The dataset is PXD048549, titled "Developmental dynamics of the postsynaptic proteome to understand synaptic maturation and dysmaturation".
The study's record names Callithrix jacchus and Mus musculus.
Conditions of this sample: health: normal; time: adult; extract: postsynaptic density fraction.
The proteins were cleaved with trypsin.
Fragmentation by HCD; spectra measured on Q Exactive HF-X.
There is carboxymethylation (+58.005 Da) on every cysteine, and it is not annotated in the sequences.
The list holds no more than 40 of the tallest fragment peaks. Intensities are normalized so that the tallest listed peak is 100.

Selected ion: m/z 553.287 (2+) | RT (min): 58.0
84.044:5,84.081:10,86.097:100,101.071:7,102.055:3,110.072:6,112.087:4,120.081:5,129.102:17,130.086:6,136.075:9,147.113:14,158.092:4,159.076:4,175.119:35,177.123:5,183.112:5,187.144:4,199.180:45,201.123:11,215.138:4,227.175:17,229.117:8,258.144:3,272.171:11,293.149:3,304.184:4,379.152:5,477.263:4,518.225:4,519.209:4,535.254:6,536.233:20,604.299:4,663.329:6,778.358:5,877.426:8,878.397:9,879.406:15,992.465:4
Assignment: LDCAQLKEK
P(correct): 65%
Not ruled out: none found
Precursor neutral mass: 1104.559 Da
Fragment assignments: y1 147.113; y8 992.465; b2 229.117; y1-H2O 129.102; y1-NH3 130.086; y2-H2O 258.144; a2 201.123; imm E-H2O 84.044; imm K-NH3 84.081; imm L/I 86.097; imm Q 101.071; imm E 102.055